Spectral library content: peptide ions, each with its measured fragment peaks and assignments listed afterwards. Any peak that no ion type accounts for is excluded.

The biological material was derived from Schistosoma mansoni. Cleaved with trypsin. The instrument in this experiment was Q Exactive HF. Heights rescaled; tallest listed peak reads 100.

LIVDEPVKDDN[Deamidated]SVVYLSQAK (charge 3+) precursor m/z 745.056
1339.63, int 17 y12
1308.63, int 9 b12-H2O
1109.58, int 6 y10
994.55, int 14 y9
907.52, int 9 y8
832.43, int 7 y15++
808.45, int 67 y7
709.39, int 86 y6
555.27, int 5 PVKDD internal
546.32, int 24 y5
474.18, int 4 KDDN[Deamidated] internal
433.24, int 37 y4
346.21, int 4 y3
344.15, int 7 VDE internal
329.18, int 11 y3-NH3
325.22, int 7 PVK internal
245.08, int 4 DE internal
227.17, int 40 b2
218.15, int 6 y2
216.10, int 2 SQ internal
215.10, int 6 VD internal
199.18, int 100 a2
199.14, int 2 VV internal
197.13, int 4 PV internal
171.15, int 4 VV-CO internal
169.13, int 6 PV-CO internal
How sure: 0.99

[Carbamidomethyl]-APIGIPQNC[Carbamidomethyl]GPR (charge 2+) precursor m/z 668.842
1208.61, int 10 y11
1111.57, int 16 y10
998.48, int 34 y9
941.46, int 4 y8
828.38, int 100 y7
811.35, int 6 y7-NH3
731.32, int 1 y6
603.27, int 1 y5
509.31, int 1 b5
481.31, int 4 a5
414.70, int 1 y7++
396.22, int 12 b4
381.25, int 1 PIGI internal
268.16, int 11 PIG internal
226.12, int 4 b2
211.14, int 3 PI internal
198.12, int 4 a2
183.15, int 4 PI-CO internal
101.07, int 4 a1
How sure: 0.85

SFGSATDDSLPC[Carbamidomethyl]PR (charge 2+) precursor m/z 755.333
1275.55, int 64 y12
1257.56, int 8 y12-H2O
1218.54, int 13 y11
1131.51, int 35 y10
1060.47, int 67 y9
959.42, int 31 y8
844.40, int 38 y7
729.37, int 73 y6
642.34, int 10 y5
529.25, int 100 y4
512.23, int 9 y4-NH3
432.19, int 5 b5-H2O
292.13, int 10 b3
272.17, int 18 y2
258.09, int 6 PC[Carbamidomethyl] internal
255.14, int 11 y2-NH3
235.11, int 43 b2
207.11, int 84 a2
175.12, int 26 y1
120.08, int 27 immonium F
How sure: 0.99